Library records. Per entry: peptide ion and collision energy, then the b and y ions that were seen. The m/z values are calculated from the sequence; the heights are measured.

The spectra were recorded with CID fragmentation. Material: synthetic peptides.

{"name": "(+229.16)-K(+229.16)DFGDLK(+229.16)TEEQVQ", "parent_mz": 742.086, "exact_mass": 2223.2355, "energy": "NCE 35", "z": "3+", "peakList": [[351.7312, 45, "b2(2+)"], [453.7761, 3, "b4(2+)"], [511.2896, 85, "b5(2+)"], [567.8316, 6, "b6(2+)"], [587.4281, 3, "b1"], [688.3669, 3, "y10(2+)"], [702.4550, 9, "b2"], [733.3363, 3, "y6"], [746.4606, 6, "b7(2+)"], [796.9844, 6, "b8(2+)"], [861.5057, 30, "b9(2+)"], [926.0270, 45, "b10(2+)"], [990.0563, 100, "b11(2+)"], [1021.5718, 9, "b5"], [1039.5905, 73, "b12(2+)"], [1203.6782, 15, "y8"], [1522.7950, 6, "y11"]]}

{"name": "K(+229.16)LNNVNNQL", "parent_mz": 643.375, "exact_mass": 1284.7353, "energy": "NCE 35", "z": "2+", "peakList": [[260.1605, 5, "y2"], [374.2034, 6, "y3"], [399.7554, 2, "b5(2+)"], [456.7769, 3, "b6(2+)"], [471.3492, 18, "b2"], [488.2463, 31, "y4"], [513.7983, 18, "b7(2+)"], [577.8276, 100, "b8(2+)"], [585.3922, 12, "b3"], [587.3148, 22, "y5"], [699.4351, 10, "b4"], [701.3577, 5, "y6"], [798.5035, 56, "b5"], [815.4006, 7, "y7"], [912.5464, 19, "b6"], [1026.5894, 19, "b7"]]}

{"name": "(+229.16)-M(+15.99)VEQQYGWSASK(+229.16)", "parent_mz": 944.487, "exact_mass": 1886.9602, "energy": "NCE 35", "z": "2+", "peakList": [[376.2757, 27, "y1"], [377.2056, 18, "b1"], [463.3078, 36, "y2"], [476.2740, 8, "b2"], [514.2742, 3, "y7(2+)"], [534.3448, 26, "y3"], [605.3166, 25, "b3"], [621.3769, 84, "y4"], [706.8540, 1, "y10(2+)"], [733.3752, 14, "b4"], [756.3882, 1, "y11(2+)"], [807.4562, 29, "y5"], [861.4338, 29, "b5"], [864.4777, 100, "y6"], [1024.4971, 32, "b6"], [1027.5410, 80, "y7"], [1081.5186, 17, "b7"], [1155.5996, 31, "y8"], [1267.5979, 36, "b8"], [1283.6582, 62, "y9"], [1354.6299, 13, "b9"], [1412.7008, 33, "y10"], [1425.6670, 9, "b10"], [1511.7692, 28, "y11"], [1512.6991, 28, "b11"]]}

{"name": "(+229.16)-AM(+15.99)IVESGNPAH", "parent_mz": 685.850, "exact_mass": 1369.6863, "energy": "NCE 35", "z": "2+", "peakList": [[227.1139, 2, "y2"], [301.2073, 3, "b1"], [324.1666, 35, "y3"], [438.2096, 4, "y4"], [448.2427, 4, "b2"], [495.2310, 3, "y5"], [561.3268, 10, "b3"], [582.2631, 19, "y6"], [660.3952, 19, "b4"], [711.3057, 4, "y7"], [789.4378, 38, "b5"], [810.3741, 4, "y8"], [876.4698, 8, "b6"], [923.4581, 2, "y9"], [933.4913, 9, "b7"], [1047.5342, 100, "b8"], [1070.4935, 2, "y10"], [1144.5870, 3, "b9"], [1215.6241, 95, "b10"]]}

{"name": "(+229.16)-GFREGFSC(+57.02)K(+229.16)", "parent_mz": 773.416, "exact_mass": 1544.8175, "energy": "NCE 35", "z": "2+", "peakList": [[287.1917, 2, "b1"], [376.2757, 14, "y1"], [434.2601, 3, "b2"], [505.7665, 1, "b7(2+)"], [536.3064, 8, "y2"], [556.7896, 5, "y7(2+)"], [585.7818, 6, "b8(2+)"], [590.3612, 11, "b3"], [623.3384, 9, "y3"], [630.3239, 5, "y8(2+)"], [719.4038, 100, "b4"], [827.4283, 34, "y5"], [923.4937, 8, "b6"], [956.4709, 18, "y6"], [1010.5257, 3, "b7"], [1112.5720, 3, "y7"], [1170.5564, 4, "b8"], [1259.6404, 2, "y8"]]}

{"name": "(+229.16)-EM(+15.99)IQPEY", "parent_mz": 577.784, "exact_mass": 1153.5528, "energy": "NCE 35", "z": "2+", "peakList": [[182.0812, 37, "y1"], [311.1237, 44, "y2"], [359.2128, 12, "b1"], [408.1765, 19, "y3"], [506.2482, 62, "b2"], [536.2351, 56, "y4"], [844.4436, 100, "b5"], [973.4862, 44, "b6"]]}

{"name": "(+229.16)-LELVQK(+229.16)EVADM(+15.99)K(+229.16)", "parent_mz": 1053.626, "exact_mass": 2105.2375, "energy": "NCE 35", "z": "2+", "peakList": [[343.2543, 2, "b1"], [376.2757, 4, "y1"], [472.2969, 9, "b2"], [523.3112, 36, "y2"], [585.3809, 9, "b3"], [638.3381, 6, "y3"], [647.8757, 2, "y7(2+)"], [649.9078, 6, "b7(2+)"], [684.4493, 10, "b4"], [709.3752, 9, "y4"], [711.9050, 1, "y8(2+)"], [792.4741, 20, "b10(2+)"], [808.4436, 6, "y5"], [812.5079, 8, "b5"], [817.9812, 9, "y10(2+)"], [865.9918, 2, "b11(2+)"], [882.5025, 3, "y11(2+)"], [937.4862, 6, "y6"], [1169.7659, 11, "b6"], [1294.7441, 5, "y7"], [1298.8083, 12, "b7"], [1397.8768, 14, "b8"], [1422.8026, 4, "y8"], [1468.9139, 11, "b9"], [1521.8711, 5, "y9"], [1583.9409, 100, "b10"], [1634.9552, 3, "y10"], [1730.9763, 3, "b11"], [1763.9978, 2, "y11"]]}

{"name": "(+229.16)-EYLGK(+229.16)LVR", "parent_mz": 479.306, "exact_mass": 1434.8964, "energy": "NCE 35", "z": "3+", "peakList": [[175.1190, 26, "y1"], [274.1874, 2, "y2"], [359.2128, 12, "b1"], [372.7683, 2, "y4(2+)"], [387.2714, 3, "y3"], [401.2790, 10, "y5(2+)"], [457.8211, 20, "y6(2+)"], [522.2761, 11, "b2"], [525.3234, 82, "b5(2+)"], [539.3527, 37, "y7(2+)"], [581.8654, 100, "b6(2+)"], [631.3997, 98, "b7(2+)"], [635.3602, 7, "b3"], [692.3817, 2, "b4"], [801.5508, 3, "y5"]]}

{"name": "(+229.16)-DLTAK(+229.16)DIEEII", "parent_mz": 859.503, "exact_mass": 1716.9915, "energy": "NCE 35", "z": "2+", "peakList": [[345.1971, 4, "b1"], [458.2812, 2, "b2"], [494.3156, 3, "b5(2+)"], [551.8290, 36, "b6(2+)"], [559.3289, 2, "b3"], [608.3711, 8, "b7(2+)"], [630.3660, 2, "b4"], [672.8924, 27, "b8(2+)"], [737.4137, 100, "b9(2+)"], [793.9557, 54, "b10(2+)"], [1088.6400, 2, "y7"], [1102.6509, 2, "b6"], [1159.6771, 2, "y8"], [1215.7349, 1, "b7"], [1260.7249, 3, "y9"], [1344.7775, 1, "b8"], [1373.8090, 4, "y10"], [1473.8201, 1, "b9"]]}

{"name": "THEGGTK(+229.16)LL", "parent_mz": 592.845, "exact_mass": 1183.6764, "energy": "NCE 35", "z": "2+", "peakList": [[239.1139, 36, "b2"], [352.2494, 3, "y4(2+)"], [368.1565, 25, "b3"], [409.2709, 1, "y6(2+)"], [425.1779, 4, "b4"], [470.7561, 52, "b7(2+)"], [473.7922, 9, "y7(2+)"], [482.1994, 6, "b5"], [527.2982, 100, "b8(2+)"], [542.3217, 37, "y8(2+)"], [602.4438, 9, "y3"], [703.4915, 8, "y4"], [760.5130, 10, "y5"], [817.5345, 42, "y6"], [946.5771, 73, "y7"]]}

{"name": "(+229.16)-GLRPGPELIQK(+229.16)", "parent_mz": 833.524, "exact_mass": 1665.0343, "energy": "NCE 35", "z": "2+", "peakList": [[287.1917, 8, "b1"], [376.2757, 37, "y1"], [400.2757, 10, "b2"], [468.7769, 3, "b7(2+)"], [478.8026, 1, "y6(2+)"], [504.3343, 31, "y2"], [525.3189, 2, "b8(2+)"], [555.8397, 5, "y8(2+)"], [556.3768, 43, "b3"], [581.8609, 7, "b9(2+)"], [617.4184, 16, "y3"], [633.8902, 5, "y9(2+)"], [645.8902, 14, "b10(2+)"], [653.4296, 1, "b4"], [690.4323, 6, "y10(2+)"], [710.4510, 10, "b5"], [730.5024, 40, "y4"], [807.5038, 5, "b6"], [936.5464, 39, "b7"], [956.5978, 14, "y6"], [1013.6193, 5, "y7"], [1049.6305, 10, "b8"], [1110.6720, 100, "y8"], [1162.7146, 27, "b9"], [1266.7732, 4, "y9"], [1290.7732, 28, "b10"]]}

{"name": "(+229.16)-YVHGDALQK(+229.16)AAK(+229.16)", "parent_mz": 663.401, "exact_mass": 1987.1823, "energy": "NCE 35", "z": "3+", "peakList": [[315.1841, 1, "b3(2+)"], [376.2757, 21, "y1"], [393.2336, 31, "b1"], [401.2083, 5, "b5(2+)"], [436.7268, 8, "b6(2+)"], [438.3076, 8, "y4(2+)"], [447.3128, 17, "y2"], [492.3019, 31, "b2"], [493.2689, 18, "b7(2+)"], [502.3369, 13, "y5(2+)"], [518.3500, 23, "y3"], [557.2982, 3, "b8(2+)"], [558.8789, 9, "y6(2+)"], [594.3975, 100, "y7(2+)"], [629.3608, 17, "b3"], [651.9109, 12, "y8(2+)"], [680.4216, 25, "y9(2+)"], [686.3823, 4, "b4"], [735.9271, 18, "b9(2+)"], [748.9511, 91, "y10(2+)"], [771.4457, 26, "b10(2+)"], [798.4853, 62, "y11(2+)"], [801.4092, 69, "b5"], [806.9642, 20, "b11(2+)"], [872.4464, 7, "b6"], [875.6078, 10, "y4"], [985.5305, 8, "b7"], [1003.6664, 5, "y5"], [1113.5890, 5, "b8"], [1116.7505, 1, "y6"], [1187.7876, 4, "y7"], [1359.8361, 2, "y9"]]}